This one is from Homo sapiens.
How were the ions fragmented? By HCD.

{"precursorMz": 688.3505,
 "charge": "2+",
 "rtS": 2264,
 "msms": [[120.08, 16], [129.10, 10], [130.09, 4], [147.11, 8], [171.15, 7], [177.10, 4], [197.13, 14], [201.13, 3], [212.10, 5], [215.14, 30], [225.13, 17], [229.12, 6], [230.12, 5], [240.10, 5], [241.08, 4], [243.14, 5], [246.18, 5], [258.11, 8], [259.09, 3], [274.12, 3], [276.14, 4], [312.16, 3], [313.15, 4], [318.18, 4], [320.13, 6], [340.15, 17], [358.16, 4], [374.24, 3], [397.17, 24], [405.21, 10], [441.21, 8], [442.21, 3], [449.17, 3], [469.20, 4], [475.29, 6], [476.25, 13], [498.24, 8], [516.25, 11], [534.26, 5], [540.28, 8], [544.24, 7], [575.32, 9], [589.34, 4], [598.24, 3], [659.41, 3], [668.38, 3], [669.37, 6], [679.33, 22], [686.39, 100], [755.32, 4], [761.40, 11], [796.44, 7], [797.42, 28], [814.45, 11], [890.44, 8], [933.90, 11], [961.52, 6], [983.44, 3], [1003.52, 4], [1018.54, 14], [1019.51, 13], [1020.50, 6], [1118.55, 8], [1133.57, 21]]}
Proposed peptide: Q[+0.9840]LDGFQPNTQVK, probability 99%
Elemental formula: C60H94N16O21; Theoretical neutral mass: 1374.6779 Da; Explained intensity: 65%; From protein: 26S proteasome regulatory subunit 6A (PSMC3, P17980); Organism: Homo sapiens; Stretches of unproven order: Q1-L2
Labelled peaks: 686.39 = y6 | 215.14 = a2 | 797.42 = y7-NH3 | 397.17 = b4-H2O | 1133.57 = y10 | 340.15 = b3-H2O | 225.13 = b2-H2O | 120.08 = imm F | 1018.54 = y9 | 814.45 = y7 | 129.10 = y1-H2O | 441.21 = internal-QPNT | 540.28 = internal-PNTQV | 147.11 = y1 | 796.44 = y7-H2O | 544.24 = b5-H2O | 320.13 = internal-DGF | 961.52 = y8 | 669.37 = y6-NH3 | 475.29 = y4 | 229.12 = internal-LD | 230.12 = internal-TQ | 243.14 = b2 | 212.10 = internal-PN | 246.18 = y2 | 130.09 = y1-NH3 | 276.14 = internal-FQ | 358.16 = b3 | 589.34 = y5 | 313.15 = internal-PNT | 374.24 = y3 | 201.13 = internal-LD-CO | 668.38 = y6-H2O